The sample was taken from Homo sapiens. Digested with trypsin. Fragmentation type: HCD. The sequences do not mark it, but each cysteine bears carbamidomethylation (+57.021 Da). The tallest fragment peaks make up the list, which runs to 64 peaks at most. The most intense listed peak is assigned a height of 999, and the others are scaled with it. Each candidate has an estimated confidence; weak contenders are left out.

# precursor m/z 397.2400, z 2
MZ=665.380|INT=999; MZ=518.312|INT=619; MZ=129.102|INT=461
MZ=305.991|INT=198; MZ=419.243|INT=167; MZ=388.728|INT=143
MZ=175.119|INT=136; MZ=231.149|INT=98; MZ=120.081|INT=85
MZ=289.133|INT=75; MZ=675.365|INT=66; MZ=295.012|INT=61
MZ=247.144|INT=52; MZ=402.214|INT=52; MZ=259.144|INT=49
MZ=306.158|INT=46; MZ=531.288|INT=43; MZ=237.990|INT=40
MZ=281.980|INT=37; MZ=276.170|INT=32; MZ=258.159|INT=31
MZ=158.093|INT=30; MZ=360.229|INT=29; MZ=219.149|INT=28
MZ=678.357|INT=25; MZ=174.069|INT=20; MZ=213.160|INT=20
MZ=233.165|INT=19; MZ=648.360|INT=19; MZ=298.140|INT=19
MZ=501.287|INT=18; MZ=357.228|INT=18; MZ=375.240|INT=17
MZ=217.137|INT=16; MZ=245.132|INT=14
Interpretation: KFVLMR, probability 0.99
Chemical formula: C37H64N10O7S
Theoretical neutral mass: 792.4680 Da
Matched intensity: 71%
Cleavages seen: 5 of 5
Source protein: Charged multivesicular body protein 2a (CHMP2A, O43633)
Taxon: Homo sapiens
Observed mass: 792.465 Da
Residues the ladder does not order: none
Peak labels: Imm-F = 120.081, y1-NH3 = 158.093, y1 = 175.119, VL internal = 213.160, LM-CO internal = 217.137, FV-CO internal = 219.149, LM internal = 245.132, FV internal = 247.144, b2-H2O = 258.159, b2-NH3 = 259.144, b2 = 276.170, y2-NH3 = 289.133, y2 = 306.158, b3-H2O = 357.228, FVL internal = 360.229, b3 = 375.240, precursor-NH3²⁺ = 388.728, y3-NH3 = 402.214, y3 = 419.243, y4-NH3 = 501.287, y4 = 518.312, y5 = 665.380